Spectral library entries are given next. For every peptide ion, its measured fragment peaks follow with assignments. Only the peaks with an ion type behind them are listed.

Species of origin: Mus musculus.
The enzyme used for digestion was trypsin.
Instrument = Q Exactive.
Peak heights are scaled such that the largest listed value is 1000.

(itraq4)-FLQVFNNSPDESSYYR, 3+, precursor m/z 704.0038
101.07|41 immonium Q
120.08|451 immonium F
136.08|151 immonium Y
145.11|192 cleaved tag
158.09|51 y1-NH3
175.12|241 y1
184.07|38 int NS-H2O
185.09|78 int SP
202.08|33 int NS
213.09|124 int PD
229.09|63 int NN
242.15|34 int LQ
262.12|76 int FN
264.18|45 a1
292.18|169 b1
321.15|90 y2-NH3
338.18|66 y2
342.13|79 int PDE
405.26|212 b2
501.25|55 y3
505.33|144 a3
508.72|49 y8++
533.32|1000 b3
588.28|87 y4
604.39|80 a4
615.36|32 b4-NH3
632.39|545 b4
675.31|253 y5
751.46|29 a5
779.46|117 b5
786.34|115 y6-H2O
804.35|381 y6
893.50|66 b6
901.37|36 y7-H2O
919.38|287 y7
998.42|36 y8-H2O
999.41|40 y8-NH3
1016.43|602 y8
1103.47|67 y9
1200.49|33 y10-NH3
Confidence in the match: 0.99